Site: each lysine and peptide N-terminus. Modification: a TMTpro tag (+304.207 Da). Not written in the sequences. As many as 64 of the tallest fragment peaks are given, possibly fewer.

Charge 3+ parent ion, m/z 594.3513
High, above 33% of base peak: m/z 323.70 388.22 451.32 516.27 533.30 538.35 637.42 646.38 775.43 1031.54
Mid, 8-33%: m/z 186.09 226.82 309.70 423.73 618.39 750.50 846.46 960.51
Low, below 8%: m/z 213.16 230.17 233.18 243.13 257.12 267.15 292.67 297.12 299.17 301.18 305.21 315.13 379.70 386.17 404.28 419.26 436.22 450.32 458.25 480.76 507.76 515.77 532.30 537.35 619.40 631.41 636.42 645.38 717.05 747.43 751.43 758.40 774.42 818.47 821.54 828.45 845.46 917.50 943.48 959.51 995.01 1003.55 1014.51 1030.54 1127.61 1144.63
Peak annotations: internal AN 186.09, internal IV 213.16, internal IE 243.13, internal ANA 257.12, internal EAN-H2O 297.12, internal NAI 299.17, intact tag 305.21, internal EAN 315.13, internal EANA 386.17, b1 419.26, y1 451.32, b2-NH3 516.27, b2 533.30, y2 538.35, a3 618.39, y3-H2O 619.40, y3 637.42, b3 646.38, a4 747.43, y4 750.50, b4-NH3 758.40, b4 775.43, a5 818.47, y5 821.54, b5-H2O 828.45, b5 846.46, b6-NH3 943.48, b6 960.51, a7 1003.55, b7-NH3 1014.51, b7 1031.54, b8-NH3 1127.61, b8 1144.63
ID: NNIEANAIVSK - near certain
Molecular formula: C65[13C]14H135N17[15N]4O24 | Intensity explained: 75% | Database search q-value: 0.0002 | Source protein: General secretion pathway protein D (gspD, Q6MMM9) | Residues: 708-718 | Protein's organism: Bdellovibrio bacteriovorus | Measured neutral mass: 1780.032 Da | Order not fixed by the main ion series: none

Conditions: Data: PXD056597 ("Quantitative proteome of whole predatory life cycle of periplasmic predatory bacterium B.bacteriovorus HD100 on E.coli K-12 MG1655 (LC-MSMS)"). Species of origin: Bdellovibrio bacteriovorus HD100. The sample: strain: HD100 and K-12 MG1655; material: cell pellet; genotype: wild type; medium: Ca/HEPES buffer. The proteins underwent trypsin digestion. The instrument used was Orbitrap Fusion Lumos.